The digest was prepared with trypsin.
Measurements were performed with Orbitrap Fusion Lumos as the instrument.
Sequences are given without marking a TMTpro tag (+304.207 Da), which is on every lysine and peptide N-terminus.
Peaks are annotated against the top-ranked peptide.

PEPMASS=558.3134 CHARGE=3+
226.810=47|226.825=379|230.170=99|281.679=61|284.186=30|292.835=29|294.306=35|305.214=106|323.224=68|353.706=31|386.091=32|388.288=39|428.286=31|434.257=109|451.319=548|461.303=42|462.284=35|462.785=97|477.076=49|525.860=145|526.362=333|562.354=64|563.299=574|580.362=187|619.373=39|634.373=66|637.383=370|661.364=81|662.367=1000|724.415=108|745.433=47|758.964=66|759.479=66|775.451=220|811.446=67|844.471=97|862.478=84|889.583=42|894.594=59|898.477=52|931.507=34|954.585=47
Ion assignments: y1 at 451.32 | y2 at 580.36 | y3 at 637.38 | y4 at 724.42 | y5 at 811.45 | y6 at 898.48 | b1 at 434.26 | b2 at 563.30 | b3 at 662.37 | b4 at 775.45 | b5 at 862.48 | y2-18 at 562.35 | y2-18^2 at 281.68 | y3-18 at 619.37 | y4-18^2 at 353.71 | b5-18 at 844.47 | b6-18 at 931.51 | a3 at 634.37 | tag ion at 305.21
Top hit: EEVLSSSGEK, near certain, 99%
Modifications: only the fixed ones
Chemical formula: C59[13C]14H123N13[15N]4O26
Monoisotopic mass: 1671.9176 Da
Precursor error: +0.4 ppm
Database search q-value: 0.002
Observed mass: 1671.918 Da
Residues whose order the peaks leave open: none